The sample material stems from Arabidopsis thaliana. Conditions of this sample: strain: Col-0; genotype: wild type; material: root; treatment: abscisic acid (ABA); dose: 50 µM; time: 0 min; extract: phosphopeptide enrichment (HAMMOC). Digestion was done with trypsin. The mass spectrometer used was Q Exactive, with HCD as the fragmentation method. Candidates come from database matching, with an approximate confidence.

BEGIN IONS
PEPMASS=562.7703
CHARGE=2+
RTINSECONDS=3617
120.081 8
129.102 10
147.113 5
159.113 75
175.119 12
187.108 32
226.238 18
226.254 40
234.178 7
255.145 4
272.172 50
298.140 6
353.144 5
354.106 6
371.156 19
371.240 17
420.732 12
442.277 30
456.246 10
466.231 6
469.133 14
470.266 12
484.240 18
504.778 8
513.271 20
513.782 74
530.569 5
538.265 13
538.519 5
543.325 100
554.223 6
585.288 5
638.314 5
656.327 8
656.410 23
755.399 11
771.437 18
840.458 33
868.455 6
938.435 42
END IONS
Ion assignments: 175.119: y1, 272.172: y2, 371.240: y3, 442.277: y4, 543.325: y5, 656.410: y6, 771.437: y7, 938.435: y8, 187.108: b2, 354.106: b3, 469.133: b4, 255.145: y2-NH3, 840.458: y8-H3PO4, 420.732: y8-H3PO4++, 470.266: y9-H3PO4++, 371.156: b4-H3PO4, 484.240: b5-H3PO4, 585.288: b6-H3PO4, 656.327: b7-H3PO4, 755.399: b8-H3PO4, 159.113: a2, 513.782: precursor-H3PO4++
Peptide candidates:
1. SVS[Phospho]DITAVPR [almost certain, 99%]
Chemical formula: C44H78N13O19P | Theoretical neutral mass: 1123.5275 Da | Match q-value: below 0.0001 | Observed mass: 1123.526 Da